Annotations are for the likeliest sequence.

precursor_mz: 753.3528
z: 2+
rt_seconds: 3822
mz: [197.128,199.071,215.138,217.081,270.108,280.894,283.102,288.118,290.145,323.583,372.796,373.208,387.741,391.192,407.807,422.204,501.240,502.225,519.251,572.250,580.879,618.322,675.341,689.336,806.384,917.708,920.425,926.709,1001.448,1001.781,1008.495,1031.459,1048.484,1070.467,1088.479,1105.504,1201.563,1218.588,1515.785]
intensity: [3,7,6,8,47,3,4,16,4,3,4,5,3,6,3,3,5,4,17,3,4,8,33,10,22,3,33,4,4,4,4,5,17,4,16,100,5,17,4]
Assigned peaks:
290.15 y2 +DR
391.19 y3 +T
519.25 y4 +Q
618.32 y5 +V
675.34 y6 +G
806.38 y7 +M
920.43 y8 +N
1048.48 y9 +Q
1105.50 y10 +G
1218.59 y11 +I
288.12 b3 +ASE
501.24 y4-H2O
502.23 y4-NH3
1031.46 y9-NH3
1088.48 y10-NH3
1201.56 y11-NH3
270.11 b3-H2O
199.07 int. SE-H2O
217.08 int. SE
Best candidate: ASEIGQNMGVQTDR
Estimated probability: 99%
Modified residues: none
Source protein: NADH:ubiquinone reductase (non-electrogenic) (ndh, Q8KFF8)
Protein positions: 262-275
Taxon: Chlorobaculum tepidum

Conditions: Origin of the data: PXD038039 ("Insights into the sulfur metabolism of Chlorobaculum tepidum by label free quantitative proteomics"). Origin (species): Chlorobaculum tepidum TLS. enzyme=trypsin. Fragmentation was done with HCD.